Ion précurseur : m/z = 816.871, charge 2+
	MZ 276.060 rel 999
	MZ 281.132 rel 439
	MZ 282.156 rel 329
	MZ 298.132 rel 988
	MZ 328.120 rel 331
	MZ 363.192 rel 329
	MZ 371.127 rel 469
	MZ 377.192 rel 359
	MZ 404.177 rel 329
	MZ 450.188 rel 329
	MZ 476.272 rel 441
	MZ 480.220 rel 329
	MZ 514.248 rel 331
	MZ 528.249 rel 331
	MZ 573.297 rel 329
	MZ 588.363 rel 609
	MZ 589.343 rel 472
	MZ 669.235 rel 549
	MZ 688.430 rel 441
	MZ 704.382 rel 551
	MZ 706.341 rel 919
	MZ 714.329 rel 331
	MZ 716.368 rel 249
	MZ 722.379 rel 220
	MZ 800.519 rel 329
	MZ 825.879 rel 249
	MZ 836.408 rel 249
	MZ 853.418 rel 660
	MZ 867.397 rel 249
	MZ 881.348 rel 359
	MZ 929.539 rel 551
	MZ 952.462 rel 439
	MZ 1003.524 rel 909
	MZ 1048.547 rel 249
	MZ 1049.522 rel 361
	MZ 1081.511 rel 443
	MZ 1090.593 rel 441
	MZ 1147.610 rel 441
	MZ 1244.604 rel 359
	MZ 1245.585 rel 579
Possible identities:
1) DC(+57.02)LYEVFDDLESK (prob. 90%)
Elemental formula: C71H105N15O27S
Calculated monoisotopic mass: 1631.7025 Da
Intensity explained: 17%
Cleavages seen: 5 of 12
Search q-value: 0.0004
Species: Homo sapiens
Precursor neutral mass: 1631.727 Da
Identified fragments: 276.060 [b2], 363.192 [y3], 476.272 [y4], 573.297 [y5-H2O], 952.462 [y8], 1081.511 [y9]

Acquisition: The sample originates from Homo sapiens. Conditions of this sample: strain: TIG-120; material: dermal fibroblast cells. Proteolytic enzyme: trypsin. The data come from TripleTOF 5600.